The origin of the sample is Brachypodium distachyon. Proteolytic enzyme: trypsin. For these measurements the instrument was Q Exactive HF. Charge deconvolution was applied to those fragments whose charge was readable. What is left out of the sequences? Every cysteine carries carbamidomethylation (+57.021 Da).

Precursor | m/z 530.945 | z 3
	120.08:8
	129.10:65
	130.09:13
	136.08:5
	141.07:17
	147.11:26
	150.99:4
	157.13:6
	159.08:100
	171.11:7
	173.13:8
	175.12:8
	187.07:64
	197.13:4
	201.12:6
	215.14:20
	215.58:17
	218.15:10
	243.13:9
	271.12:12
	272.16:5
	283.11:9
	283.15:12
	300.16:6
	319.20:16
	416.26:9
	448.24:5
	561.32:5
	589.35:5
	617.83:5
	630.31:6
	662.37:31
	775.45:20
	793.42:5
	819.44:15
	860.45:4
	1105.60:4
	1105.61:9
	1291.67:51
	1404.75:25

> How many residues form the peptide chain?
The peptide is 15 residues long.

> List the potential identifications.
DALGESDKITLETAK (confident)

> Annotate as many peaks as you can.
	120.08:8 unknown
	129.10:65 y1-H2O
	130.09:13 y1-NH3
	136.08:5 unknown
	141.07:17 unknown
	147.11:26 y1
	150.99:4 unknown
	157.13:6 unknown
	159.08:100 a2
	171.11:7 int LG
	173.13:8 unknown
	175.12:8 unknown
	187.07:64 b2
	197.13:4 int IT-H2O
	201.12:6 y2-NH3
	215.14:20 int IT
	215.58:17 unknown
	218.15:10 y2
	243.13:9 int LE
	271.12:12 unknown
	272.16:5 a3
	283.11:9 unknown
	283.15:12 unknown
	300.16:6 b3
	319.20:16 y3
	416.26:9 unknown
	448.24:5 y4
	561.32:5 y5
	589.35:5 unknown
	617.83:5 y11^2+
	630.31:6 unknown
	662.37:31 y6
	775.45:20 y7
	793.42:5 unknown
	819.44:15 unknown
	860.45:4 unknown
	1105.60:4 unknown
	1105.61:9 y10
	1291.67:51 y12
	1404.75:25 y13

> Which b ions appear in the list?
b2 and b3.

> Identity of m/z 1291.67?
The identity of the m/z 1291.67 peak is y12: the last 12 residues (GESDKITLETAK), charge 1+.